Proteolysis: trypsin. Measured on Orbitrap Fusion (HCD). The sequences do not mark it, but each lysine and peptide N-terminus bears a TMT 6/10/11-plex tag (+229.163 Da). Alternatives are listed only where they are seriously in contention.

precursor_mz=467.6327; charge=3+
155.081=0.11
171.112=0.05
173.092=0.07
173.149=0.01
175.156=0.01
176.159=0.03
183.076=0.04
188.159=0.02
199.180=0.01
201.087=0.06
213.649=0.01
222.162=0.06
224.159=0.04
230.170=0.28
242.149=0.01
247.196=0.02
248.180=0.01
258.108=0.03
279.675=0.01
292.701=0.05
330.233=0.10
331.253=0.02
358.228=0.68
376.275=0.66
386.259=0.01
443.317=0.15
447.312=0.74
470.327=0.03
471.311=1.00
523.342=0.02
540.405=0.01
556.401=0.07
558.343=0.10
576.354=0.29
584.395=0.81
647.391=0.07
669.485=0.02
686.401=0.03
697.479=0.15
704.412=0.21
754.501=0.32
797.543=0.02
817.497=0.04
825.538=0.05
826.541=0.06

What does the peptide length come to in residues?
9 residues.

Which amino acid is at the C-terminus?
K, that is, lysine.

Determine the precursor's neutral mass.
In daltons, 1399.876, from (m/z − 1.00728) × 3.

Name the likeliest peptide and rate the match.
QILLGAEAK - 0.99

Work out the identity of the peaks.
171.112 = int. LG | 173.092 = int. AE-CO | 183.076 = int. AE-H2O | 201.087 = int. AE | 224.159 = y2 2+ | 230.170 = tag ion | 242.149 = int. LGA | 258.108 = int. GAE | 279.675 = y3-H2O 2+ | 330.233 = a1 | 358.228 = b1 | 376.275 = y1 | 443.317 = a2 | 447.312 = y2 | 471.311 = b2 | 556.401 = a3 | 558.343 = y3-H2O | 576.354 = y3 | 584.395 = b3 | 647.391 = y4 | 669.485 = a4 | 686.401 = y5-H2O | 697.479 = b4 | 704.412 = y5 | 754.501 = b5 | 797.543 = a6 | 817.497 = y6 | 825.538 = b6

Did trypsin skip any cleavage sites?
It has none.

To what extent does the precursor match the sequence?
The calculated value is m/z 467.6341, and the resulting error is -3.0 ppm.

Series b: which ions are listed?
b1, b2, b3, b4, b5 and b6.